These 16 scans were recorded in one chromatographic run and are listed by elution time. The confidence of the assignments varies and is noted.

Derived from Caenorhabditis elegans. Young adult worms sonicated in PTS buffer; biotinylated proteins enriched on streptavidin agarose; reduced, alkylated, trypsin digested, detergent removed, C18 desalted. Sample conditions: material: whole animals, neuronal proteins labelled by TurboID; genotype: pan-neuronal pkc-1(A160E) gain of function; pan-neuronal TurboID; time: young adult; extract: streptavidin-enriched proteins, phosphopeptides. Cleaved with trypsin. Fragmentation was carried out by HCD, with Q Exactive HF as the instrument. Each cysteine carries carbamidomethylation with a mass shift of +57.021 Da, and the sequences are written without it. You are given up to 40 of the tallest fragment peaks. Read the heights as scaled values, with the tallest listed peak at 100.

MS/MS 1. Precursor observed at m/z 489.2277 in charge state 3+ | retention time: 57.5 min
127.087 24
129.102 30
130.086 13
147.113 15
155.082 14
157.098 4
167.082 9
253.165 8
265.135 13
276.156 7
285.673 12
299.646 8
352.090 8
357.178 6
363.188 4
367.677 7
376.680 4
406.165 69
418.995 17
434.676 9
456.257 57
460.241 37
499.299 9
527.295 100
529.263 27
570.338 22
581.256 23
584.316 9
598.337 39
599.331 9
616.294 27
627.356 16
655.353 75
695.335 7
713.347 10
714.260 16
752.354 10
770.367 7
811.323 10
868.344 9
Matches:
1. IRADAAGPSS[Phospho]PSEK | 0.98
Theoretical neutral mass: 1464.6610 Da
Matched intensity: 83%
Backbone bonds with an ion: 8 of 13
Annotated peaks: [(147.113, "y(1)"), (276.156, "y(2)"), (363.188, "y(3)"), (460.241, "y(4)"), (811.323, "y(7)"), (406.165, "y(7)^2"), (868.344, "y(8)"), (434.676, "y(8)^2"), (456.257, "b(4)"), (527.295, "b(5)"), (598.337, "b(6)"), (655.353, "b(7)"), (129.102, "y(1)-18"), (130.086, "y(1)-17"), (529.263, "y(5)-98"), (265.135, "y(5)-98^2"), (616.294, "y(6)-98"), (713.347, "y(7)-98"), (357.178, "y(7)-98^2"), (770.367, "y(8)-98"), (253.165, "b(2)-17"), (127.087, "b(2)-17^2"), (499.299, "a(5)"), (570.338, "a(6)"), (627.356, "a(7)"), (155.082, "int. GP"), (352.090, "int. PSS[Phospho]")]

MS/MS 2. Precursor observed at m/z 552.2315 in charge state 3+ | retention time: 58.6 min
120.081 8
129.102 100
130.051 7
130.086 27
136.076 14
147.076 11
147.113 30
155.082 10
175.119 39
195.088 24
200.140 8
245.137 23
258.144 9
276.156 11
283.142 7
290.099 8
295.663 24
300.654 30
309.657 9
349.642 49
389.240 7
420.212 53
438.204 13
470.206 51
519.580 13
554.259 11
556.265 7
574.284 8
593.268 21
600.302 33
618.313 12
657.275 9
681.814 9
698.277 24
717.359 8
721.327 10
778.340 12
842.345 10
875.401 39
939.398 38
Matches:
1. RGHS[Phospho]PTPGQYM[Oxidation]GDR | 0.90
Theoretical neutral mass: 1653.6719 Da
Matched intensity: 47%
Backbone bonds with an ion: 3 of 13
Annotated peaks: [(175.119, "y(1)"), (842.345, "y(7)"), (939.398, "y(8)"), (470.206, "y(8)^2"), (593.268, "y(5)-64"), (721.327, "y(6)-64"), (875.401, "y(8)-64"), (438.204, "y(8)-64^2"), (420.212, "b(4)-98"), (618.313, "b(6)-98"), (698.277, "b(6)-18"), (309.657, "b(6)-98^2"), (349.642, "b(6)-18^2"), (283.142, "int. PGQ"), (136.076, "Y immonium")]

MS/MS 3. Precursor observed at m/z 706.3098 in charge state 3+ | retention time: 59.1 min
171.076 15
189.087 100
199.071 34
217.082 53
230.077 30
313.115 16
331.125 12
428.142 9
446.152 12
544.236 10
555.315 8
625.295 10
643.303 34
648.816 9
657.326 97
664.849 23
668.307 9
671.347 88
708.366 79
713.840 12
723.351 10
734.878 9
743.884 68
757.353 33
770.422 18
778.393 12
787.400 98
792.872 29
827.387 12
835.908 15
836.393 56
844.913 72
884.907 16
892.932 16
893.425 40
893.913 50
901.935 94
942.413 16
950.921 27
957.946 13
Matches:
1. DTNDSASSSTEGRRPS[Phospho]IEK | 0.50
2. DTNDSASS[Phospho]STEGRRPSIEK | 0.20
3. DTNDSASSS[Phospho]TEGRRPSIEK | 0.15
4. DTNDSASSST[Phospho]EGRRPSIEK | 0.05
Too few site-determining ions to place the modification firmly.
Annotated peaks (best match): [(713.840, "y(12)^2"), (757.353, "y(13)^2"), (792.872, "y(14)^2"), (836.393, "y(15)^2"), (893.913, "y(16)^2"), (950.921, "y(17)^2"), (217.082, "b(2)"), (331.125, "b(3)"), (446.152, "b(4)"), (555.315, "y(5)-98"), (664.849, "y(12)-98^2"), (708.366, "y(13)-98^2"), (743.884, "y(14)-98^2"), (787.400, "y(15)-98^2"), (827.387, "y(15)-18^2"), (844.913, "y(16)-98^2"), (884.907, "y(16)-18^2"), (901.935, "y(17)-98^2"), (942.413, "y(17)-17^2"), (199.071, "b(2)-18"), (313.115, "b(3)-18"), (428.142, "b(4)-18"), (189.087, "a(2)"), (230.077, "int. ND")]

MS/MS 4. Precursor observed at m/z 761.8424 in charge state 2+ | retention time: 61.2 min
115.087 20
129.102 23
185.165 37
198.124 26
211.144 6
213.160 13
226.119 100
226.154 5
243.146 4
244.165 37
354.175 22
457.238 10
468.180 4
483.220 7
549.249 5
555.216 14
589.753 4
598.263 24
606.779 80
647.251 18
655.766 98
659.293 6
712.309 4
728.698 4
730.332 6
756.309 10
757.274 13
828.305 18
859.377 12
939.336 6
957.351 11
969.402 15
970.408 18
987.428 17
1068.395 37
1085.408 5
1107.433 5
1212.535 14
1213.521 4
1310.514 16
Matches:
1. VLPQQEASDSGS[Phospho]PK | 0.90
2. VLPQQEASDS[Phospho]GSPK | 0.10
Too few site-determining ions to place the modification firmly.
Theoretical neutral mass: 1521.6712 Da
Matched intensity: 86%
Backbone bonds with an ion: 9 of 13
Annotated peaks (best match): [(244.165, "y(2)"), (468.180, "y(4)"), (555.216, "y(5)"), (757.274, "y(7)"), (828.305, "y(8)"), (957.351, "y(9)"), (1085.408, "y(10)"), (1310.514, "y(12)"), (655.766, "y(12)^2"), (712.309, "y(13)^2"), (213.160, "b(2)"), (129.102, "y(1)-18"), (226.154, "y(2)-18"), (457.238, "y(5)-98"), (659.293, "y(7)-98"), (730.332, "y(8)-98"), (859.377, "y(9)-98"), (939.336, "y(9)-18"), (987.428, "y(10)-98"), (1068.395, "y(10)-17"), (1212.535, "y(12)-98"), (606.779, "y(12)-98^2"), (647.251, "y(12)-17^2"), (185.165, "a(2)"), (198.124, "int. PQ-28"), (211.144, "int. LP"), (226.119, "int. PQ"), (354.175, "int. PQQ"), (483.220, "int. PQQE")]

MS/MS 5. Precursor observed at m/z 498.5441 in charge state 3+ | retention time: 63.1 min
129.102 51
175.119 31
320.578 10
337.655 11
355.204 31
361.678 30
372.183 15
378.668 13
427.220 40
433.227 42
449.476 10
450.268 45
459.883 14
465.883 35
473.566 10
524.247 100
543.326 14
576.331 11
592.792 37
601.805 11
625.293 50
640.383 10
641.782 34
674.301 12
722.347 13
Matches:
1. IARS[Phospho]PS[Phospho]PTGYER | 0.90
Theoretical neutral mass: 1492.6113 Da
Matched intensity: 47%
Backbone bonds with an ion: 4 of 11
Annotated peaks: [(175.119, "y(1)"), (524.247, "y(4)"), (625.293, "y(5)"), (722.347, "y(6)"), (361.678, "y(6)^2"), (641.782, "y(11)-98^2"), (674.301, "b(6)-98"), (337.655, "b(6)-98^2"), (465.883, "precursor-98^3")]

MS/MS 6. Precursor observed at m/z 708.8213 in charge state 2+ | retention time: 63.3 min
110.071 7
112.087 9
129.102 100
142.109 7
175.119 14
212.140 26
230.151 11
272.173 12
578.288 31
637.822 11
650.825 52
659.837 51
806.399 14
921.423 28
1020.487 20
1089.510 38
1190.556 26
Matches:
1. KTS[Phospho]VDLDTSTNR | 0.98
Theoretical neutral mass: 1415.6294 Da
Matched intensity: 59%
Backbone bonds with an ion: 6 of 11
Annotated peaks: [(175.119, "y(1)"), (578.288, "y(5)"), (806.399, "y(7)"), (921.423, "y(8)"), (1020.487, "y(9)"), (230.151, "b(2)"), (1089.510, "y(10)-98"), (1190.556, "y(11)-98"), (212.140, "b(2)-18"), (659.837, "precursor-98^2"), (112.087, "R-17 immonium")]

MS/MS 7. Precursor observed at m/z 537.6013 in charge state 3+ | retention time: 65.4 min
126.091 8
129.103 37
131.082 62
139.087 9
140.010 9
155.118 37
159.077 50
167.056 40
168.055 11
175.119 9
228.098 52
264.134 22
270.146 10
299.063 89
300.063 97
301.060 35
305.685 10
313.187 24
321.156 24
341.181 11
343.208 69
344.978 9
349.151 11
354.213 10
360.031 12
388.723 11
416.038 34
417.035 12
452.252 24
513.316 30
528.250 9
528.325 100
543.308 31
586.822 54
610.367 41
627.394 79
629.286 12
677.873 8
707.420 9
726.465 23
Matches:
1. SAS[Phospho]LSGSSQVVGKPAR | 0.90
2. S[Phospho]ASLSGSSQVVGKPAR | 0.05
Too few site-determining ions to place the modification firmly.
Theoretical neutral mass: 1609.7825 Da
Matched intensity: 49%
Backbone bonds with an ion: 8 of 15
Annotated peaks (best match): [(175.119, "y(1)"), (343.208, "y(3)"), (528.325, "y(5)"), (627.394, "y(6)"), (726.465, "y(7)"), (543.308, "y(11)^2"), (586.822, "y(12)^2"), (159.077, "b(2)"), (610.367, "y(6)-17"), (305.685, "y(6)-17^2"), (677.873, "y(14)-98^2"), (228.098, "b(3)-98"), (341.181, "b(4)-98"), (131.082, "a(2)"), (354.213, "int. GKPA")]

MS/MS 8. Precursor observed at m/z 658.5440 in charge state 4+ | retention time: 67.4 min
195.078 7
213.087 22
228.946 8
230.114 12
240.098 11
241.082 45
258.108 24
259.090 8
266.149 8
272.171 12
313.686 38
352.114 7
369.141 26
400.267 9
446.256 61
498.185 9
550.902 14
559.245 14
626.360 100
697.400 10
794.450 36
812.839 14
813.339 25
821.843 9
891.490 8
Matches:
1. QEQEEEDGEIRDTT[Phospho]PPAPEKPR | 0.65
2. QEQEEEDGEIRDT[Phospho]TPPAPEKPR | 0.25
Too few site-determining ions to place the modification firmly.
Annotated peaks (best match): [(272.171, "y(2)"), (400.267, "y(3)"), (626.360, "y(5)"), (313.686, "y(5)^2"), (697.400, "y(6)"), (794.450, "y(7)"), (446.256, "y(8)^2"), (258.108, "b(2)"), (240.098, "b(2)-18"), (241.082, "b(2)-17"), (369.141, "b(3)-17"), (498.185, "b(4)-17"), (821.843, "b(14)-98^2"), (230.114, "a(2)"), (259.090, "int. EE"), (266.149, "int. PPA")]

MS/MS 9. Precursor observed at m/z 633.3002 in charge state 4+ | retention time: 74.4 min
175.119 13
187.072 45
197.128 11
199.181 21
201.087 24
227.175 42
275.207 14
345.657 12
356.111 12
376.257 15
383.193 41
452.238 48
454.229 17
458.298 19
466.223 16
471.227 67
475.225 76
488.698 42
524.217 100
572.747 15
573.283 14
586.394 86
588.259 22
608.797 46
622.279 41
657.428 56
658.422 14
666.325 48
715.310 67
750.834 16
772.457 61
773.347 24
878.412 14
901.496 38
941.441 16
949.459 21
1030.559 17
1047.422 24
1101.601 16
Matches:
1. RVSS[Phospho]AHEEAPVADAEEDAPLTKK | 0.55
2. RVS[Phospho]SAHEEAPVADAEEDAPLTKK | 0.45
Too few site-determining ions to place the modification firmly.
Annotated peaks (best match): [(275.207, "y(2)"), (376.257, "y(3)"), (586.394, "y(5)"), (657.428, "y(6)"), (772.457, "y(7)"), (901.496, "y(8)"), (1030.559, "y(9)"), (608.797, "y(11)^2"), (488.698, "b(8)^2"), (1047.422, "b(9)"), (524.217, "b(9)^2"), (572.747, "b(10)^2"), (622.279, "b(11)^2"), (715.310, "b(13)^2"), (750.834, "b(14)^2"), (878.412, "b(8)-98"), (949.459, "b(9)-98"), (475.225, "b(9)-98^2"), (573.283, "b(11)-98^2"), (666.325, "b(13)-98^2"), (187.072, "int. AD"), (197.128, "int. PV"), (201.087, "int. EA"), (383.193, "int. PVAD"), (454.229, "int. PVADA")]

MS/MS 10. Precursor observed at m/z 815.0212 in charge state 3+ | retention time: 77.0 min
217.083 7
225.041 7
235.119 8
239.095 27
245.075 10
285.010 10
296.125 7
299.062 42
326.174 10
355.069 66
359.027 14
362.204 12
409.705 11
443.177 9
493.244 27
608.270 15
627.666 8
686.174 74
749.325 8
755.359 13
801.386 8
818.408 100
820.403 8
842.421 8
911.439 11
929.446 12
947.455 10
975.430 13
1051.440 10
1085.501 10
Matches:
1. VKHDFQSSSS[Phospho]PSEEPLDMSQK | 0.45
2. VKHDFQSS[Phospho]SSPSEEPLDMSQK | 0.15
3. VKHDFQSSS[Phospho]SPSEEPLDMSQK | 0.10
4. VKHDFQSSSSPS[Phospho]EEPLDMSQK | 0.10
Too few site-determining ions to place the modification firmly.
Annotated peaks (best match): [(362.204, "y(3)"), (493.244, "y(4)"), (608.270, "y(5)"), (818.408, "y(7)"), (409.705, "y(7)^2"), (947.455, "y(8)"), (842.421, "b(7)"), (929.446, "b(8)"), (296.125, "y(5)-17^2"), (801.386, "y(7)-17"), (911.439, "b(8)-18"), (1085.501, "b(10)-98"), (217.083, "int. SE"), (326.174, "int. PLD"), (443.177, "int. PSEE")]

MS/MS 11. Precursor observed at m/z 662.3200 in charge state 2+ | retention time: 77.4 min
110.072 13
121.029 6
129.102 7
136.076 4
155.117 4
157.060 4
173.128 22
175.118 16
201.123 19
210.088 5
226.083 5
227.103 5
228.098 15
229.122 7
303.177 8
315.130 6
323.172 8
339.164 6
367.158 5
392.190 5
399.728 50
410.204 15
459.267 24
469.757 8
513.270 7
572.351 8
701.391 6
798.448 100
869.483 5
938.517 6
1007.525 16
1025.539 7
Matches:
1. LSSS[Phospho]APELGVQR | 0.90
2. LSS[Phospho]SAPELGVQR | 0.10
Too few site-determining ions to place the modification firmly.
Theoretical neutral mass: 1322.6231 Da
Matched intensity: 67%
Backbone bonds with an ion: 8 of 11
Annotated peaks (best match): [(175.118, "y(1)"), (303.177, "y(2)"), (459.267, "y(4)"), (572.351, "y(5)"), (701.391, "y(6)"), (798.448, "y(7)"), (399.728, "y(7)^2"), (869.483, "y(8)"), (201.123, "b(2)"), (469.757, "y(9)-98^2"), (1025.539, "y(10)-98"), (513.270, "y(10)-98^2"), (173.128, "a(2)"), (227.103, "int. PE")]

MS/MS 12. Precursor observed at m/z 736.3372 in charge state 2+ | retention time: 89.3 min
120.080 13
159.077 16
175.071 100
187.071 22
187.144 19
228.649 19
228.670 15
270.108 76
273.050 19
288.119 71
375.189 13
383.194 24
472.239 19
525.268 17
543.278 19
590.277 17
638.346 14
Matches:
1. DATIAALQSQTVSS[Phospho] | 0.90
2. DATIAALQSQTVS[Phospho]S | 0.10
Too few site-determining ions to place the modification firmly.
Theoretical neutral mass: 1470.6603 Da
Matched intensity: 87%
Backbone bonds with an ion: 5 of 13
Annotated peaks (best match): [(273.050, "y(2)"), (187.071, "b(2)"), (288.119, "b(3)"), (472.239, "b(5)"), (543.278, "b(6)"), (175.071, "y(2)-98"), (375.189, "y(4)-98"), (590.277, "y(6)-98"), (270.108, "b(3)-18"), (383.194, "b(4)-18"), (525.268, "b(6)-18"), (638.346, "b(7)-18"), (159.077, "a(2)")]

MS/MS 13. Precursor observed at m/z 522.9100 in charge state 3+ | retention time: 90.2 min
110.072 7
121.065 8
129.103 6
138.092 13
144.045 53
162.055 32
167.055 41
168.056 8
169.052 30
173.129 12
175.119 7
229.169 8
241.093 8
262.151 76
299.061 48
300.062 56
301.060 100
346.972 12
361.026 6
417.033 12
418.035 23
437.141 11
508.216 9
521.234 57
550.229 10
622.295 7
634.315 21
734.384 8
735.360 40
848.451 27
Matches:
1. VS[Phospho]DSHLLTLGSDSR | 0.55
2. VSDS[Phospho]HLLTLGSDSR | 0.40
Too few site-determining ions to place the modification firmly.
Annotated peaks (best match): [(175.119, "y(1)"), (262.151, "y(2)"), (521.234, "y(5)"), (634.315, "y(6)"), (735.360, "y(7)"), (848.451, "y(8)"), (508.216, "b(5)-98"), (734.384, "b(7)-98"), (110.072, "H immonium")]

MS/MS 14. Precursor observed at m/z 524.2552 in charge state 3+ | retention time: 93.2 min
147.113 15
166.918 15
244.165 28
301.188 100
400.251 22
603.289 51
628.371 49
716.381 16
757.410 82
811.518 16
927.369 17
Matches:
1. KYS[Phospho]NAGLEDIVGPK | 0.99
Theoretical neutral mass: 1569.7440 Da
Matched intensity: 88%
Backbone bonds with an ion: 6 of 13
Annotated peaks: [(147.113, "y(1)"), (244.165, "y(2)"), (301.188, "y(3)"), (400.251, "y(4)"), (628.371, "y(6)"), (757.410, "y(7)"), (603.289, "b(6)-98"), (716.381, "b(7)-98")]

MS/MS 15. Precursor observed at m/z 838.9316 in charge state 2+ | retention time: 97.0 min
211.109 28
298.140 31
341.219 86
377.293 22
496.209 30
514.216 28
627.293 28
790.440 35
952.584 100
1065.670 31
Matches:
1. [Acetyl]-S[Phospho]VSSELPTVVSKPPK | 0.50
2. [Acetyl]-SVS[Phospho]SELPTVVSKPPK | 0.40
Too few site-determining ions to place the modification firmly.
Annotated peaks (best match): [(341.219, "y(3)"), (952.584, "y(9)"), (1065.670, "y(10)"), (211.109, "b(2)-98"), (298.140, "b(3)-98"), (514.216, "b(5)-98"), (627.293, "b(6)-98")]

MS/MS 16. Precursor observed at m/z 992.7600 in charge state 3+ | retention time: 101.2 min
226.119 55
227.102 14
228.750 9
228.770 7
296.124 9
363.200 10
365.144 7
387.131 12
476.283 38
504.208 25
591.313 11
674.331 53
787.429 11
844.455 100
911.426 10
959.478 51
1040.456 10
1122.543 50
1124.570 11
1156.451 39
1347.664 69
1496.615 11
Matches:
1. KSPTS[Phospho]PDSEFPECSPQYDGPVDLTSR | 0.40
2. KS[Phospho]PTSPDSEFPECSPQYDGPVDLTSR | 0.35
3. KSPTSPDS[Phospho]EFPECSPQYDGPVDLTSR | 0.10
4. KSPT[Phospho]SPDSEFPECSPQYDGPVDLTSR | 0.05
Too few site-determining ions to place the modification firmly.
Annotated peaks (best match): [(363.200, "y(3)"), (476.283, "y(4)"), (591.313, "y(5)"), (787.429, "y(7)"), (844.455, "y(8)"), (959.478, "y(9)"), (1122.543, "y(10)"), (1347.664, "y(12)"), (674.331, "y(12)^2"), (1156.451, "b(10)"), (1040.456, "y(18)-17^2"), (226.119, "int. PQ"), (227.102, "int. PE"), (387.131, "int. PEC"), (504.208, "int. PQYD")]